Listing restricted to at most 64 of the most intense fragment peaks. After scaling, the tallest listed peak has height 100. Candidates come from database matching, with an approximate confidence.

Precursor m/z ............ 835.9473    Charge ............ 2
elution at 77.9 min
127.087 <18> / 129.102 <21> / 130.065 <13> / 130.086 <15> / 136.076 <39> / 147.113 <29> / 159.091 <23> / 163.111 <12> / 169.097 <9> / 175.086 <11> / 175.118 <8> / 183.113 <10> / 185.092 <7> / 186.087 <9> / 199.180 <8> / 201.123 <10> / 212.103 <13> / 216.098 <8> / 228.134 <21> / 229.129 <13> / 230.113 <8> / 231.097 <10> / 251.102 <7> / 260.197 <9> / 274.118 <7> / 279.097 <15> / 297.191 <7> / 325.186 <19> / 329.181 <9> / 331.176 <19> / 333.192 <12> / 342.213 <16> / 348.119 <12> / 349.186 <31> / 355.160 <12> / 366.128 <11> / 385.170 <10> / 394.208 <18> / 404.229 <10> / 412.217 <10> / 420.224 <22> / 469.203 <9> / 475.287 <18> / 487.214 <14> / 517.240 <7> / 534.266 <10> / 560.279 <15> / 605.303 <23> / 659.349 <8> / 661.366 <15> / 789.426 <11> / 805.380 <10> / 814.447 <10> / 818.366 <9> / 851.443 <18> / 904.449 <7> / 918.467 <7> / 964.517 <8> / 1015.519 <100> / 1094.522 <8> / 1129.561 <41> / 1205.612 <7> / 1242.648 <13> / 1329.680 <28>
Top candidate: K[Carbamyl]GISLNPEQWSQLK (probable, 90%)
PTMs: carbamylation on K1
Formula: C74H119N21O23
Intensity explained: 44%
Protein match: Activated RNA polymerase II transcriptional coactivator p15 (SUB1, P53999)
Location: 101-114
Precursor neutral mass: 1669.880 Da
Assignments:
127.087 <18> ? / 129.102 <21> y1-H2O / 130.065 <13> ? / 130.086 <15> y1-NH3 / 136.076 <39> ? / 147.113 <29> y1 / 159.091 <23> W immonium / 163.111 <12> ? / 169.097 <9> ? / 175.086 <11> ? / 175.118 <8> ? / 183.113 <10> ? / 185.092 <7> ? / 186.087 <9> ? / 199.180 <8> ? / 201.123 <10> ? / 212.103 <13> b2-NH3 / 216.098 <8> ? / 228.134 <21> ? / 229.129 <13> b2 / 230.113 <8> ? / 231.097 <10> ? / 251.102 <7> ? / 260.197 <9> y2 / 274.118 <7> ? / 279.097 <15> ? / 297.191 <7> ? / 325.186 <19> b3-NH3 / 329.181 <9> int(SQL) / 331.176 <19> ? / 333.192 <12> ? / 342.213 <16> b3 / 348.119 <12> ? / 349.186 <31> ? / 355.160 <12> int(PEQ) / 366.128 <11> ? / 385.170 <10> ? / 394.208 <18> ? / 404.229 <10> ? / 412.217 <10> b4-NH3 / 420.224 <22> ? / 469.203 <9> int(NPEQ) / 475.287 <18> y4 / 487.214 <14> ? / 517.240 <7> ? / 534.266 <10> ? / 560.279 <15> ? / 605.303 <23> ? / 659.349 <8> ? / 661.366 <15> y5 / 789.426 <11> y6 / 805.380 <10> ? / 814.447 <10> ? / 818.366 <9> ? / 851.443 <18> ? / 904.449 <7> ? / 918.467 <7> y7 / 964.517 <8> ? / 1015.519 <100> y8 / 1094.522 <8> ? / 1129.561 <41> y9 / 1205.612 <7> ? / 1242.648 <13> y10 / 1329.680 <28> y11

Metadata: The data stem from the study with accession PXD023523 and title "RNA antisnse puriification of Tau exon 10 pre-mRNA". The material is from Homo sapiens. Digest: trypsin. Run on Q Exactive HF, fragmented with HCD.